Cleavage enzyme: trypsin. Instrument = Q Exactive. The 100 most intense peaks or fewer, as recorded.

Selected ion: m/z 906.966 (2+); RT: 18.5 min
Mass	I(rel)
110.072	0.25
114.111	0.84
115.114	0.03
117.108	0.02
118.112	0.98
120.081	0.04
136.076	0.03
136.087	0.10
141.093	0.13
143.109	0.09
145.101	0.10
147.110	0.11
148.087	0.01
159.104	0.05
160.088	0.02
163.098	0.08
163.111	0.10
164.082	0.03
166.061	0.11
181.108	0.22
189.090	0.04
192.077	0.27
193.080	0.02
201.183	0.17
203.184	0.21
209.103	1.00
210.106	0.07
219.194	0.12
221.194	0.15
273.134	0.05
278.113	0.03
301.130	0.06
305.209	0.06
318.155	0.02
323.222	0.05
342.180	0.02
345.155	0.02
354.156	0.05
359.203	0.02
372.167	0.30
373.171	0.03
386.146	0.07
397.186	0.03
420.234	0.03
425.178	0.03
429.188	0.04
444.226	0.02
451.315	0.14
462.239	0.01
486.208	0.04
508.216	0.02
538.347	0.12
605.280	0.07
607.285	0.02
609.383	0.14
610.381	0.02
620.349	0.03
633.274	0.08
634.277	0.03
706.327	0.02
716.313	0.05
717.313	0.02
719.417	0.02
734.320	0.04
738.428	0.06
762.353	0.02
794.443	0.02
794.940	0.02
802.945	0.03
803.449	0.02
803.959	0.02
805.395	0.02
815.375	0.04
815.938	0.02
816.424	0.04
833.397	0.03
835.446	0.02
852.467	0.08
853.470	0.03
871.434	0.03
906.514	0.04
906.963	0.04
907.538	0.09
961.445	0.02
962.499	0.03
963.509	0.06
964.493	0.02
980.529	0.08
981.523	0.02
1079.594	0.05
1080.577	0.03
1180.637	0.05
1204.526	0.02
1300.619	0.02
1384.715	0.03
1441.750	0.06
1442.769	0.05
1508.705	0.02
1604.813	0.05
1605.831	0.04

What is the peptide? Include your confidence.
AHYGGFTVQNEASK(+304.21) 99%

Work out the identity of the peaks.
451.315: y(1) +K(+304.21), 538.347: y(2) +S, 609.383: y(3) +A, 738.428: y(4) +E, 852.467: y(5) +N, 980.529: y(6) +Q, 1079.594: y(7) +V, 1180.637: y(8) +T, 1384.715: y(10) +GF, 1441.750: y(11) +G, 1604.813: y(12) +Y, 871.434: y(13)^2+ +H, 209.103: b(2) +AH, 372.167: b(3) +Y, 429.188: b(4) +G, 486.208: b(5) +G, 633.274: b(6) +F, 734.320: b(7) +T, 833.397: b(8) +V, 961.445: b(9) +Q, 1204.526: b(11) +NE, 835.446: y(5)-17, 962.499: y(6)-18, 963.509: y(6)-17, 354.156: b(3)-18, 716.313: b(7)-18, 815.375: b(8)-18, 181.108: a(2), 605.280: a(6), 706.327: a(7), 805.395: a(8), 906.963: precursor^2+, 273.134: int HY-28, 278.113: int YGG, 301.130: int HY, 425.178: int YGGF, 110.072: Imm-H, 136.076: Imm-Y, 305.209: tag ion, 114.111: reporter ion, 115.114: reporter ion, 117.108: reporter ion, 118.112: reporter ion, 210.106: b(2) iso1, 373.171: b(3) iso1, 610.381: y(3) iso1, 634.277: b(6) iso1, 717.313: b(7)-18 iso1, 853.470: y(5) iso1

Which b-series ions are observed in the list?
b2, b3, b4, b5, b6, b7, b8, b9 and b11.

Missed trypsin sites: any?
It has none.

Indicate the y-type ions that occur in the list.
y1, y2, y3, y4, y5, y6, y7, y8, y10, y11, y12 and y13.